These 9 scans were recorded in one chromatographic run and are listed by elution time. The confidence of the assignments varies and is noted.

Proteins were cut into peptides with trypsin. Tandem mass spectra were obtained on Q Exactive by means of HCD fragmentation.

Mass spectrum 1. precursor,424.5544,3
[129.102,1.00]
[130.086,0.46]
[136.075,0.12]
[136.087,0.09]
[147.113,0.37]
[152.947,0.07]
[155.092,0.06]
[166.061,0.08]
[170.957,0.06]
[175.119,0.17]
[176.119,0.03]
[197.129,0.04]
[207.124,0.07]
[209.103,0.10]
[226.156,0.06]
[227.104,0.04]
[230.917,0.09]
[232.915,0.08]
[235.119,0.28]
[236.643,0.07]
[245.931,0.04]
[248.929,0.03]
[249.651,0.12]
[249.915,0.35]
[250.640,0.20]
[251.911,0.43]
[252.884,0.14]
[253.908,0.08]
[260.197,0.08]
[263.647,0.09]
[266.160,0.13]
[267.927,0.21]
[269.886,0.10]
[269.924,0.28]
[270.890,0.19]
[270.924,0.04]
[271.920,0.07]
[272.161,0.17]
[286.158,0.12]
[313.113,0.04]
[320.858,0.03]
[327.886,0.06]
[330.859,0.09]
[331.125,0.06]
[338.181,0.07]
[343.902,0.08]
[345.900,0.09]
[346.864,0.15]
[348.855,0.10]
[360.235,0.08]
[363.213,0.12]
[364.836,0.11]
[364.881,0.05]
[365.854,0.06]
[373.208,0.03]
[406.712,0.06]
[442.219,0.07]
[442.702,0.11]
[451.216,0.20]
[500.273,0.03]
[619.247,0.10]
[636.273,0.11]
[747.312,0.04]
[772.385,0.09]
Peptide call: HKPHATN[-17.0265]DQLK
Estimated confidence: tentative
Runners-up: HKPHATNDQ[-17.0265]LK [speculative]
The peaks do not settle the modification site.
Assignments (top candidate):
y(1)-H2O+	129.10
y(1)-NH3+	130.09
y(1)+	147.11
b(4)++	250.64
y(2)+	260.20
b(2)+	266.16
b(5)++	286.16
b(3)+	363.21
b(8)++	442.70
b(4)+	500.27
PHATN[-17.0265]D internal	619.25
y(7)+	772.39

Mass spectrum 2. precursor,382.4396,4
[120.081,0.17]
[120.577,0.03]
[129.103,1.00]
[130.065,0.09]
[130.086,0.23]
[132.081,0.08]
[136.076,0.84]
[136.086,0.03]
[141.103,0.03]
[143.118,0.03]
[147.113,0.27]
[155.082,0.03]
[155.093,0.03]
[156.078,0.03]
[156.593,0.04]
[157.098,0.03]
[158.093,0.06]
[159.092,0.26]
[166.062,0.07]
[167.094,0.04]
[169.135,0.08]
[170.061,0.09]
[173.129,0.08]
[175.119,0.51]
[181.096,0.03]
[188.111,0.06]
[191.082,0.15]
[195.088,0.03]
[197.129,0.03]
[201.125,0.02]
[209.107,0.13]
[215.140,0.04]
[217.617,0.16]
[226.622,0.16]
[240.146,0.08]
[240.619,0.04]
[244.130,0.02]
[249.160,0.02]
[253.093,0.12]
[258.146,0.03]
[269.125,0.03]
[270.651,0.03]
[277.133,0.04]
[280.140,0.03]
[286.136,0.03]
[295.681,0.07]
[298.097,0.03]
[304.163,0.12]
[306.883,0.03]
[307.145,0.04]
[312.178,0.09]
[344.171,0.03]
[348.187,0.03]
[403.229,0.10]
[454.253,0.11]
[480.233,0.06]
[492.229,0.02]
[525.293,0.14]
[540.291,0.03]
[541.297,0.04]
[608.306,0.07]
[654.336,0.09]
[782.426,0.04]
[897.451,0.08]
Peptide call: YWAAHDKEAAAHR via the M+1 peak
Estimated confidence: firm
Runners-up: -
Assignments:
Y immonium	136.08
y(2)++	156.59
y(1)-NH3+	158.09
W immonium	159.09
y(1)+	175.12
AAH internal	280.14
y(2)+	312.18
y(4)+	454.25
b(4)+	492.23
y(5)+	525.29
y(6)+	654.34
y(7)+	782.43
y(8)+	897.45

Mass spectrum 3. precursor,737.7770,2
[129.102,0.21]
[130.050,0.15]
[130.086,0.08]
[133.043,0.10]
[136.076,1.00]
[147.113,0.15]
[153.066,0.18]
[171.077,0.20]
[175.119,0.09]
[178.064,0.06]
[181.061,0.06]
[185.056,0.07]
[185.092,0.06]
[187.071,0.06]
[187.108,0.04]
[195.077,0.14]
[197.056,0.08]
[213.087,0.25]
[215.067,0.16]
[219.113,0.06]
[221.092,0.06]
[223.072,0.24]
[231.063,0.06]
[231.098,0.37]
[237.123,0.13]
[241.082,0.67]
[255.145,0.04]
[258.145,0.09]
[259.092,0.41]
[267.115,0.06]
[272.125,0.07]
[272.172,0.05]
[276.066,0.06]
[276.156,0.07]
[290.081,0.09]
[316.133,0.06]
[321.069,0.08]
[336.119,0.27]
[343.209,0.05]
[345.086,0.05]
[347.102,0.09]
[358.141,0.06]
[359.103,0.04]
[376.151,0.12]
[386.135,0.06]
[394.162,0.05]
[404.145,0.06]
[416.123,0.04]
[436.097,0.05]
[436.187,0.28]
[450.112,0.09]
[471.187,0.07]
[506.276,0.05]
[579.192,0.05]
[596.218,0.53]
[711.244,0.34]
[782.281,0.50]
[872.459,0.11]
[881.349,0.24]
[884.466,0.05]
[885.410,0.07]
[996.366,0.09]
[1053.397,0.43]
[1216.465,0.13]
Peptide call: [+42.0106]-DTYGDVADC[+57.0215]C[+57.0215]EK
Estimated confidence: good
Runners-up: -
Assignments:
y(1)-H2O+	129.10
a(1)+	130.05
y(1)-NH3+	130.09
C(cam) immonium	133.04
Y immonium	136.08
y(1)+	147.11
AD internal	187.07
YG internal	221.09
a(2)+	231.10
b(2)-H2O+	241.08
y(2)-H2O+	258.15
b(2)+	259.09
GDV internal	272.13
DC[+57.0215] internal	276.07
y(2)+	276.16
C[+57.0215]E internal	290.08
C[+57.0215]C[+57.0215] internal	321.07
YGD internal	336.12
ADC[+57.0215] internal	347.10
a(3)+	394.16
b(3)-H2O+	404.15
DC[+57.0215]C[+57.0215] internal	436.10
y(3)+	436.19
C[+57.0215]C[+57.0215]E internal	450.11
y(4)-NH3+	579.19
y(4)+	596.22
y(5)+	711.24
y(6)+	782.28
y(7)+	881.35
y(9)+	1053.40
y(10)+	1216.47

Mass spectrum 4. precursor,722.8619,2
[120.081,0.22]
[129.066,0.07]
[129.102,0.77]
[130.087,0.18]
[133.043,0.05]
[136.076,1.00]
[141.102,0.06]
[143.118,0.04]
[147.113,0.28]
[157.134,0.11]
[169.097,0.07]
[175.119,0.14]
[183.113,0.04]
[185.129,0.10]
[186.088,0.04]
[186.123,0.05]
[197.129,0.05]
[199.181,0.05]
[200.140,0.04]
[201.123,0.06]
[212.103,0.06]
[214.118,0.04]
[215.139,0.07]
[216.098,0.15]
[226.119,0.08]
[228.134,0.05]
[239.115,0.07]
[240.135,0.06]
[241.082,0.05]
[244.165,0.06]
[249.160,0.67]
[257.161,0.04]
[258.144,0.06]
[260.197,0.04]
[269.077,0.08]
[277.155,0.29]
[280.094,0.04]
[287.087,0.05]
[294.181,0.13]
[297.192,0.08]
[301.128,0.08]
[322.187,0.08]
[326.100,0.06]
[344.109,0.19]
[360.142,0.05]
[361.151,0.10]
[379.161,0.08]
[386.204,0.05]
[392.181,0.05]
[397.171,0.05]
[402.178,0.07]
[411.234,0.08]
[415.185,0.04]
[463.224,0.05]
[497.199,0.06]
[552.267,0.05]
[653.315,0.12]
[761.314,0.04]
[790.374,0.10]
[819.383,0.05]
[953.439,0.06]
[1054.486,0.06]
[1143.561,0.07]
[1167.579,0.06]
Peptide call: YLLTYHTEEFK via the M+1 peak
Estimated confidence: firm
Runners-up: -
Assignments:
F immonium	120.08
y(1)-H2O+	129.10
y(1)-NH3+	130.09
Y immonium	136.08
y(1)+	147.11
LT-H2O internal	197.13
LT internal	215.14
HT internal	239.12
a(2)+	249.16
b(2)+	277.16
y(2)+	294.18
YH internal	301.13
TEE internal	360.14
TYH internal	402.18
HTEE internal	497.20
y(4)+	552.27
y(5)+	653.32
y(6)+	790.37
y(7)+	953.44
y(8)+	1054.49
y(9)+	1167.58

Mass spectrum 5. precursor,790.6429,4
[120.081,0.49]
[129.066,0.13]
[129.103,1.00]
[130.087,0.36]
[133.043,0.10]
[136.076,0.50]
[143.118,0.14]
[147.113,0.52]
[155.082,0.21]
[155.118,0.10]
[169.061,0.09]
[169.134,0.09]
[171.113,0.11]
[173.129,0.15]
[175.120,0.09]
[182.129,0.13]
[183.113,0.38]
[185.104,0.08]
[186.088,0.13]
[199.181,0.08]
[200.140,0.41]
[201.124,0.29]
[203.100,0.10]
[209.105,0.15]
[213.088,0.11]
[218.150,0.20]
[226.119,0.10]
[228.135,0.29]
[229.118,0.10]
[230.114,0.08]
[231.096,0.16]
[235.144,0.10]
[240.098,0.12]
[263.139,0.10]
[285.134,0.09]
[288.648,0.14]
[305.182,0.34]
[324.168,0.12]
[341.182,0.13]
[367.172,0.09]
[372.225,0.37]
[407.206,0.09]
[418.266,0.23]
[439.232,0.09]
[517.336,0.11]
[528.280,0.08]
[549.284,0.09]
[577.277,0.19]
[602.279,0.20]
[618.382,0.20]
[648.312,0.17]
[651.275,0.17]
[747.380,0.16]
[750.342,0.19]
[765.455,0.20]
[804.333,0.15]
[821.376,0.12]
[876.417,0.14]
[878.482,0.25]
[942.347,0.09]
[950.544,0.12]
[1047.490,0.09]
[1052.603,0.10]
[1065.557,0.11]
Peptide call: QVTQHAVEGDC[+57.0215]DFHVLKQDGQFTVLSAK via the M+2 peak
Estimated confidence: good
Runners-up: -
Assignments:
F immonium	120.08
y(1)-H2O+	129.10
y(1)-NH3+	130.09
C(cam) immonium	133.04
AV-CO internal	143.12
y(1)+	147.11
AV internal	171.11
GQ internal	186.09
a(2)+	200.14
y(2)-NH3+	201.12
HA internal	209.11
y(2)+	218.15
b(2)+	228.14
VE internal	229.12
TQ internal	230.11
FH internal	285.13
b(5)-H2O++	288.65
y(3)+	305.18
b(6)-H2O++	324.17
TQH internal	367.17
y(4)+	418.27
b(4)-H2O+	439.23
y(5)+	517.34
b(5)-NH3+	577.28
y(6)+	618.38
b(6)-NH3+	648.31
b(7)-NH3+	747.38
y(7)+	765.46
b(14)-NH3++	804.33
b(8)-NH3+	876.42
b(10)-H2O+	1047.49
y(10)+	1065.56

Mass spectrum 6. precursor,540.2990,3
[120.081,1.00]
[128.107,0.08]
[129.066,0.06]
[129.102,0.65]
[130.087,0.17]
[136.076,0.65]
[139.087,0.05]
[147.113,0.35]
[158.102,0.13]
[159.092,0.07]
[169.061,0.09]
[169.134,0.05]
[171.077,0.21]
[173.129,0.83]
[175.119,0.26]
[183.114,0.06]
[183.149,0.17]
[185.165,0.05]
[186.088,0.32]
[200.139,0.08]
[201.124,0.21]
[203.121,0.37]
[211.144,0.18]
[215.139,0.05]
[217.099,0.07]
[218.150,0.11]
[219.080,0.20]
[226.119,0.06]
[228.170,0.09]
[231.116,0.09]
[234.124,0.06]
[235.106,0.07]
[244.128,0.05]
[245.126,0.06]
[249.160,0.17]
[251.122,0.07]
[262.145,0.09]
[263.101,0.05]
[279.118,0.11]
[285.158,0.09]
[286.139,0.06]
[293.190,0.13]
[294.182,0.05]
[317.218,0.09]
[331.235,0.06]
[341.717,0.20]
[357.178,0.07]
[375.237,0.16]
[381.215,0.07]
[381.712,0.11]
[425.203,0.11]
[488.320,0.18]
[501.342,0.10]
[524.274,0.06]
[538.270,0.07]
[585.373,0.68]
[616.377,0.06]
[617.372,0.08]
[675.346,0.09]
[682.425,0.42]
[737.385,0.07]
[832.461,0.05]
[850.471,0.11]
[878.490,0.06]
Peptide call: GQVKN[+0.9840]FFNPPIISR via the M+1 peak
Estimated confidence: good
Runners-up: -
Assignments:
F immonium	120.08
b(2)-NH3+	169.06
y(1)+	175.12
b(2)+	186.09
y(2)-NH3+	245.13
b(3)+	285.16
y(5)++	293.19
y(6)++	341.72
y(3)+	375.24
y(4)+	488.32
KN[+0.9840]FF internal	538.27
y(5)+	585.37
b(6)+	675.35
y(6)+	682.43

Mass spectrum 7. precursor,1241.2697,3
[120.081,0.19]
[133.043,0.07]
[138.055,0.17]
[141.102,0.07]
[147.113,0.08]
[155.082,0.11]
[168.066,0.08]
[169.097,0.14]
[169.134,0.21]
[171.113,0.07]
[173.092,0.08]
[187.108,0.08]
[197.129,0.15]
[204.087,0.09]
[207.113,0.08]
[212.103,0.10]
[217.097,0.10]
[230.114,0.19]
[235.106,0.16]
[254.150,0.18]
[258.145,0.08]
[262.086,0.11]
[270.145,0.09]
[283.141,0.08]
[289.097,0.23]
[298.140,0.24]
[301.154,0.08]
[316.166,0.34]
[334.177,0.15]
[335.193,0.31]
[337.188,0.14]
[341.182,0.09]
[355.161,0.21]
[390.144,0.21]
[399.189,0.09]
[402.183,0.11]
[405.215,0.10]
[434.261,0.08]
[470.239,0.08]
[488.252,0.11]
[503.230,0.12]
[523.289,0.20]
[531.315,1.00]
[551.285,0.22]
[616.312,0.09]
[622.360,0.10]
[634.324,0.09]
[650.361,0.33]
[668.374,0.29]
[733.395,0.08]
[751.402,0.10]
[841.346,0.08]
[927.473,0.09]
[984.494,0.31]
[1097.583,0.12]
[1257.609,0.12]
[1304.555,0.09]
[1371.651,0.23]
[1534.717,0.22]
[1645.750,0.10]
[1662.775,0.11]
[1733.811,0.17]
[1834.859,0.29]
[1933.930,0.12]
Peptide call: FSVATQTC[+57.0215]QITPAEGPVVTAQYNC[+57.0215]LGC[+57.0215]VHPVSTK via the M+1 peak
Estimated confidence: firm
Runners-up: -
Assignments:
F immonium	120.08
C(cam) immonium	133.04
PA-CO internal	141.10
y(1)+	147.11
GP internal	155.08
PA internal	169.10
PV-CO internal	169.13
VA internal	171.11
AT internal	173.09
SV internal	187.11
PV internal	197.13
a(2)+	207.11
TQ-H2O internal	212.10
b(2)-H2O+	217.10
TQ internal	230.11
b(2)+	235.11
GPV internal	254.15
SVA internal	258.15
TC[+57.0215] internal	262.09
TPA internal	270.15
C[+57.0215]Q internal	289.10
PAE internal	298.14
b(3)-H2O+	316.17
b(3)+	334.18
y(3)+	335.19
PAEG internal	355.16
QTC[+57.0215] internal	390.14
TPAE internal	399.19
C[+57.0215]QI internal	402.18
b(4)+	405.22
y(4)+	434.26
b(5)-H2O+	488.25
TC[+57.0215]QI internal	503.23
y(5)+	531.32
PAEGPV internal	551.29
b(6)-H2O+	616.31
b(6)+	634.32
y(6)-H2O+	650.36
y(6)+	668.37
y(8)+	927.47
y(9)+	984.49
y(10)+	1097.58
y(11)+	1257.61
y(12)+	1371.65
b(14)+	1534.72
y(14)-NH3+	1645.75
y(14)+	1662.78
y(15)+	1733.81
y(16)+	1834.86
y(17)+	1933.93

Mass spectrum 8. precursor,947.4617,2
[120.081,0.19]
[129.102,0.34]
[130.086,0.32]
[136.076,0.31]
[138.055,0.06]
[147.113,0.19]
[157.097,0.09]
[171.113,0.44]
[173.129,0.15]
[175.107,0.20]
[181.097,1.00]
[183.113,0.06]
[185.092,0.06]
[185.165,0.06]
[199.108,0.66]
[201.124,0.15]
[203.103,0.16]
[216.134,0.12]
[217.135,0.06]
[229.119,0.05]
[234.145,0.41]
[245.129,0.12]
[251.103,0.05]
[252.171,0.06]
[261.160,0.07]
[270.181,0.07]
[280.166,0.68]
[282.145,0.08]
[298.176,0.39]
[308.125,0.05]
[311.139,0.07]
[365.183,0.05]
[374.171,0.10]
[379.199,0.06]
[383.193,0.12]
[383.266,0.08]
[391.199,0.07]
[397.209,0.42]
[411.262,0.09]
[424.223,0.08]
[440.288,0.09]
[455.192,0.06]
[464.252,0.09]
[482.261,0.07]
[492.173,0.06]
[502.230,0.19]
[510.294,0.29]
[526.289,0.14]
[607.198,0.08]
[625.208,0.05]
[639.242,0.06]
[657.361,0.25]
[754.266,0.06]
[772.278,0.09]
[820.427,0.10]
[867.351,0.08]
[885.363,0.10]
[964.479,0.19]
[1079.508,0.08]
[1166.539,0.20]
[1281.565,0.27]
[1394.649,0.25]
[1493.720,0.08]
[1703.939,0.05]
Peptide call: TTPTVLDSDGSYFLYSK
Estimated confidence: fair
Runners-up: -
Assignments:
F immonium	120.08
y(1)-H2O+	129.10
y(1)-NH3+	130.09
Y immonium	136.08
y(1)+	147.11
TP-CO internal	171.11
TV-CO internal	173.13
a(2)+	175.11
TP-H2O internal	181.10
TV-H2O internal	183.11
b(2)-H2O+	185.09
TP internal	199.11
TV internal	201.12
b(2)+	203.10
y(2)-H2O+	216.13
LD internal	229.12
y(2)+	234.15
SY internal	251.10
FL internal	261.16
PTV-H2O internal	280.17
b(3)-H2O+	282.15
PTV internal	298.18
GSY internal	308.13
YF internal	311.14
y(3)-H2O+	379.20
b(4)-H2O+	383.19
y(3)+	397.21
PTVL internal	411.26
YFL internal	424.22
GSYF internal	455.19
b(5)-H2O+	482.26
y(4)+	510.29
PTVLD internal	526.29
y(5)+	657.36
y(6)+	820.43
y(8)+	964.48
y(9)+	1079.51
y(10)+	1166.54
y(11)+	1281.57
y(12)+	1394.65
y(13)+	1493.72

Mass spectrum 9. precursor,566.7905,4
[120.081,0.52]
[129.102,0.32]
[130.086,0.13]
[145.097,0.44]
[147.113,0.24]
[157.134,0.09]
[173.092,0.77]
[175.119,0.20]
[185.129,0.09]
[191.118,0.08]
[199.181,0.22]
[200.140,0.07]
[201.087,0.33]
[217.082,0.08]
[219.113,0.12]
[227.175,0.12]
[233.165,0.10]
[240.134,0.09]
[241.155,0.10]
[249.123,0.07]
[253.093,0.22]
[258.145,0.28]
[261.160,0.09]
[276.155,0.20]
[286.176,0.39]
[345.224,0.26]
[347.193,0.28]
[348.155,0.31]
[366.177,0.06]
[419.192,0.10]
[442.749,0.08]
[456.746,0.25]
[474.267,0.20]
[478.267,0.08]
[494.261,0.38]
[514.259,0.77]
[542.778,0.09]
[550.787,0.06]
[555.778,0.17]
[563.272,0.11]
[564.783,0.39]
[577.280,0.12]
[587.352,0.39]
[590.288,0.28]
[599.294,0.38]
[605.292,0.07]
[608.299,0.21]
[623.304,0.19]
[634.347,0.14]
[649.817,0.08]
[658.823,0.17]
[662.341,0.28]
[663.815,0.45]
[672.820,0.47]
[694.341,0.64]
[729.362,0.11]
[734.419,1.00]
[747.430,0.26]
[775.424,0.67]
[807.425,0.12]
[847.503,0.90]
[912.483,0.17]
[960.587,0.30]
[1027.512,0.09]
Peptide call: RYGWVLHDTSELIAEFAEK
Estimated confidence: firm
Runners-up: -
Assignments:
F immonium	120.08
y(1)-H2O+	129.10
y(1)-NH3+	130.09
y(1)+	147.11
IA-CO internal	157.13
AE-CO internal	173.09
IA internal	185.13
FA-CO internal	191.12
LI-CO internal	199.18
AE internal	201.09
DT internal	217.08
FA internal	219.11
LI internal	227.18
HD internal	253.09
y(2)-H2O+	258.15
y(2)+	276.16
y(3)+	347.19
AEF internal	348.16
LHD internal	366.18
AEFA internal	419.19
b(7)++	456.75
y(4)+	494.26
b(8)++	514.26
b(9)-H2O++	555.78
b(4)+	563.27
b(9)++	564.78
b(10)-H2O++	599.29
y(5)-H2O+	605.29
b(10)++	608.30
y(5)+	623.30
a(5)+	634.35
b(5)+	662.34
b(11)-H2O++	663.82
b(11)++	672.82
y(6)+	694.34
b(12)++	729.36
a(6)+	747.43
b(6)+	775.42
y(7)+	807.43
b(7)+	912.48
b(8)+	1027.51